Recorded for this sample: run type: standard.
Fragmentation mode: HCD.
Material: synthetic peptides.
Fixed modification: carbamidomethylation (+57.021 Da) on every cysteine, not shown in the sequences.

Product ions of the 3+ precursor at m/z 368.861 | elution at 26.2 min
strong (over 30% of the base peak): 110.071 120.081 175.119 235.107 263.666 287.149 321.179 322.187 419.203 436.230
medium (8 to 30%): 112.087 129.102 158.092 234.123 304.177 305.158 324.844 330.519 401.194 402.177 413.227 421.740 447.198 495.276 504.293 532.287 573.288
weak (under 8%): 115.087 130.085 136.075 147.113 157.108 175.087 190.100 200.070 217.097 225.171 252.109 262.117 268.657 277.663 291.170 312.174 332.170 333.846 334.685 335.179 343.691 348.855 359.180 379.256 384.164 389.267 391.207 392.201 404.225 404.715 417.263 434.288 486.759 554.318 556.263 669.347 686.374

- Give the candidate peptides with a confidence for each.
  DFRIHNFR [almost certain, 99%]

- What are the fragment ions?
  436.230  y3
419.203  b3
110.071  imm H
322.187  y2
120.081  imm F
175.119  y1
287.149  y4++
235.107  a2
330.519  y7+++
573.288  y4
421.740  y6++
413.227  y6-NH3++
304.177  y2-H2O
495.276  y7++
234.123  internal NF-CO
532.287  b4
504.293  a4
402.177  b3-NH3
112.087  imm R-NH3
305.158  y2-NH3
158.092  y1-NH3
401.194  b3-H2O
391.207  a3
669.347  b5
686.374  y5
335.179  b5++
343.691  y5++
554.318  internal FRIH
486.759  y7-NH3++
262.117  internal NF
252.109  internal HN
392.201  b6++
417.263  internal FRI
556.263  y4-NH3
157.108  y1-H2O